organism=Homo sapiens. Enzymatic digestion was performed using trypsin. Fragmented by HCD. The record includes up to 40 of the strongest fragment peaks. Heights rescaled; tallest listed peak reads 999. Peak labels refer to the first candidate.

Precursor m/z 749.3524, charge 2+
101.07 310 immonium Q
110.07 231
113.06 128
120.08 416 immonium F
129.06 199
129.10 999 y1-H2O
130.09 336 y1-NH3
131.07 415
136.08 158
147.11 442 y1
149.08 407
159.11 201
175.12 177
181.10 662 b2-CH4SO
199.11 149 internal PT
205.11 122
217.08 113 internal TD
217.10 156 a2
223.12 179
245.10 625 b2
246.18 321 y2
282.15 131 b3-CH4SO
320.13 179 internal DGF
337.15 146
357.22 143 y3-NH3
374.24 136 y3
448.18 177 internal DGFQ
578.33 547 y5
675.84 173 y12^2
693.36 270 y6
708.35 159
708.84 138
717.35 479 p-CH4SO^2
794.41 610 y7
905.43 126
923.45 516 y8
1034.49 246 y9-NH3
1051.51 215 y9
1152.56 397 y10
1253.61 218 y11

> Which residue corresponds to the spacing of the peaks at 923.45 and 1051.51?
Observed 128.06, residue mass 128.06, matched to glutamine (Q).

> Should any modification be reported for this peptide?
Yes (oxidation on M1).

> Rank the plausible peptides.
#1 M[Oxidation]PTTQETDGFQVK: 99%

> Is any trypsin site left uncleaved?
Missed sites: 0.

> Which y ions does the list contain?
y1, y2, y3, y5, y6, y7, y8, y9, y10, y11 and y12.